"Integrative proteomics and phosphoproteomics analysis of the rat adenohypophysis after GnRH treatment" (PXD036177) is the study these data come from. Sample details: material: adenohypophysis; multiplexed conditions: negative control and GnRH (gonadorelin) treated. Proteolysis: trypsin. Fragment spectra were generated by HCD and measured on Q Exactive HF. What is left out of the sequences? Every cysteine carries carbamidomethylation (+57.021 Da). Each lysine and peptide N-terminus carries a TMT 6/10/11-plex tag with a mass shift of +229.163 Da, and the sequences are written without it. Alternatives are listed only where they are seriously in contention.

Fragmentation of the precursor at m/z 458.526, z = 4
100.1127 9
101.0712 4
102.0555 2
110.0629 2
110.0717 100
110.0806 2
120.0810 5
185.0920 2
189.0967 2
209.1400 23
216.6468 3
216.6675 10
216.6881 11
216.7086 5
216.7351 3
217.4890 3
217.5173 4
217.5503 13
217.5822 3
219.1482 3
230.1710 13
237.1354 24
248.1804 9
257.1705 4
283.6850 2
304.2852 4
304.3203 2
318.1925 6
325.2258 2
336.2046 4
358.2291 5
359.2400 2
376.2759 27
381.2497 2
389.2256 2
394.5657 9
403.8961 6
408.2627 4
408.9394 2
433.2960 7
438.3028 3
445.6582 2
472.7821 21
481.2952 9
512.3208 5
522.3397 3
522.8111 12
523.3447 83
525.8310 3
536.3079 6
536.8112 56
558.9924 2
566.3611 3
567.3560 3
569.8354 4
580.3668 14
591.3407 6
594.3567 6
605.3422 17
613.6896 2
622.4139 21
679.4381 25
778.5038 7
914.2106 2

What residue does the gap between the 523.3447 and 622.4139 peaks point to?
That is a gap of 99.0692, so it matches valine (V) (residue mass 99.0684).

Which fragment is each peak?
110.0717: H immonium, 523.3447: y2+, 536.8112: b5++, 376.2759: y1+, 237.1354: int(HV), 209.1400: int(HV-CO), 622.4139: y3+, 472.7821: b4++, 605.3422: b6++, 230.1710: tag ion, 403.8961: b6+++, 120.0810: F immonium, 408.2627: b3++, 101.0712: Q immonium, 102.0555: E immonium

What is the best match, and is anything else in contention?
{"KNNEQHVFK": 0.99}

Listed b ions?
b3, b4, b5 and b6.

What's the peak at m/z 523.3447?
The ion y2+ accounts for m/z 523.3447: the last 2 residues (FK), charge 1+.

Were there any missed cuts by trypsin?
Count: 1. Location: after K1.

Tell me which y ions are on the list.
y1, y2 and y3.